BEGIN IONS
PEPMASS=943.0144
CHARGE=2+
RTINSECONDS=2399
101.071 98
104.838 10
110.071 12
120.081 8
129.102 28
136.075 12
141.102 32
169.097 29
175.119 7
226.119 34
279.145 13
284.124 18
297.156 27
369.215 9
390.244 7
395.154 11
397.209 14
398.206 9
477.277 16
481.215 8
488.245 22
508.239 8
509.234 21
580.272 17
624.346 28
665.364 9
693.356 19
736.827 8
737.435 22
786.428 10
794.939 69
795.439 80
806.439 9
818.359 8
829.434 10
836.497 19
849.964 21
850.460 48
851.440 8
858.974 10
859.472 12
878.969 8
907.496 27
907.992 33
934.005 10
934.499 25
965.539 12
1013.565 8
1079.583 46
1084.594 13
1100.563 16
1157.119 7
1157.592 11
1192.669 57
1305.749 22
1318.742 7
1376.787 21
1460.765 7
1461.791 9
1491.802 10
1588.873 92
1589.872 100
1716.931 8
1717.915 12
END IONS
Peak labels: 390.244 [y(3) +SRK], 477.277 [y(4) +S], 624.346 [y(5) +F], 737.435 [y(6) +I], 836.497 [y(7) +V], 965.539 [y(8) +E], 1079.583 [y(9) +N], 1192.669 [y(10) +I], 1305.749 [y(11) +I], 1376.787 [y(12) +A], 1491.802 [y(13) +D], 1588.873 [y(14) +P], 794.939 [y(14)++], 1716.931 [y(15) +Q], 858.974 [y(15)++], 907.496 [y(16)++ +P], 169.097 [b(2) +AP], 297.156 [b(3) +Q], 509.234 [b(5) +PD], 580.272 [b(6) +A], 693.356 [b(7) +I], 806.439 [b(8) +I], 129.102 [y(1)-H2O], 786.428 [y(14)-NH3++], 849.964 [y(15)-H2O++], 850.460 [y(15)-NH3++], 279.145 [b(3)-H2O], 141.102 [a(2)], 665.364 [a(7)], 934.005 [prec-H2O++], 934.499 [prec-NH3++], 226.119 [int. PQ], 284.124 [int. PDA], 397.209 [int. PDAI], 101.071 [immonium Q], 120.081 [immonium F], 795.439 [y(14)++ isotope], 859.472 [y(15)++ isotope], 907.992 [y(16)++ isotope], 1589.872 [y(14) isotope]
Candidates, best first:
1. APQPDAIINEVIFSSRK (confidence 0.99)
Modified residues: none
Elemental formula: C84H137N23O26
Monoisotopic mass: 1884.0105 Da
Mass error: +2.0 ppm
Intensity explained: 83%
Bonds covered: 14 of 16
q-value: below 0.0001
Observed mass: 1884.014 Da
Order not shown by the fragments: S15-K17
Looks chimeric with: NSAAHPDTAAGLDHNYVLDSEPGDKIAAILLDPESR, charge 4, m/z 943.97; its peaks: 175.119 [y(1)], 481.215 [b(5)], 488.245 [y(4)], 1013.565 [y(9)], 1084.594 [y(10)]

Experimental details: The sample was prepared from Akkermansia muciniphila ATCC BAA-835. The sample: strain: MucT (ATCC BAA-835); material: cells; medium: basal medium; treatment: vehicle control; time: 12 h. Protease used: trypsin. Instrument = Orbitrap Exploris 480; fragmentation = HCD.